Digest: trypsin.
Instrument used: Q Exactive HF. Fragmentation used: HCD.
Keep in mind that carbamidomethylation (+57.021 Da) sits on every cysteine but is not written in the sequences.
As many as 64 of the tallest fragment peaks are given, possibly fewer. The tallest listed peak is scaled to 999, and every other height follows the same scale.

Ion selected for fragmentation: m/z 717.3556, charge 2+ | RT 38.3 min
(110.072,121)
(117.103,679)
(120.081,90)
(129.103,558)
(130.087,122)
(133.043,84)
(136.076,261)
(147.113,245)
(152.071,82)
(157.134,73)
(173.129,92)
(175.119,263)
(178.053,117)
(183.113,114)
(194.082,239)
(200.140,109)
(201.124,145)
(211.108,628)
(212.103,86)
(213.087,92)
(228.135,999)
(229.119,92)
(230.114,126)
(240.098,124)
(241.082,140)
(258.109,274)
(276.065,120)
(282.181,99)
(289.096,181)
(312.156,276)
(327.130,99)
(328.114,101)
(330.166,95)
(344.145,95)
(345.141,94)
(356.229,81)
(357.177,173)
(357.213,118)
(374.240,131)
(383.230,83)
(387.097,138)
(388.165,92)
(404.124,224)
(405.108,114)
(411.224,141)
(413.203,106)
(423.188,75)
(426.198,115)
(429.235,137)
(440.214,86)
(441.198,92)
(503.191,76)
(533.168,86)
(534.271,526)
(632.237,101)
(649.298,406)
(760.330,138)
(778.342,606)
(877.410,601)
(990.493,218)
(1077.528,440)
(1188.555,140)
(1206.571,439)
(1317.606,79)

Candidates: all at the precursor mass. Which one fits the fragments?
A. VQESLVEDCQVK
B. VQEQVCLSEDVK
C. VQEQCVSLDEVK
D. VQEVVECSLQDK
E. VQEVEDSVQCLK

Option A: VQESLVEDCQVK. How many b and y ions match? 11 for A, 5 for B, 5 for C, 5 for D and 5 for E.

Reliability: 99%
What each peak is: {"b2": 228.135, "b2-NH3": 211.108, "y6": 778.342, "y7": 877.410, "y1-H2O": 129.103, "y4": 534.271, "y9": 1077.528, "y10": 1206.571, "y5": 649.298, "ESL-H2O internal": 312.156, "QE internal": 258.109, "y1": 147.113, "DCQ internal": 404.124, "y8": 990.493, "CQ internal": 289.096, "b3": 357.177, "SL internal": 201.124, "y10-H2O": 1188.555, "y6-H2O": 760.330, "EDC-H2O internal": 387.097, "ESLV internal": 429.235, "y3": 374.240, "QE-CO internal": 230.114, "QE-H2O internal": 240.098, "y1-NH3": 130.087, "DC internal": 276.065, "y3-NH3": 357.213, "b4-H2O": 426.198, "SL-H2O internal": 183.113, "EDC internal": 405.108, "a2": 200.140, "QES-H2O internal": 327.130, "VED internal": 344.145, "ESL internal": 330.166, "QES internal": 345.141, "CQV internal": 388.165, "VE internal": 229.119, "SL-CO internal": 173.129, "EDCQ internal": 533.168, "immonium C(cam)": 133.043, "y3-H2O": 356.229, "y11-NH3": 1317.606, "DCQV internal": 503.191}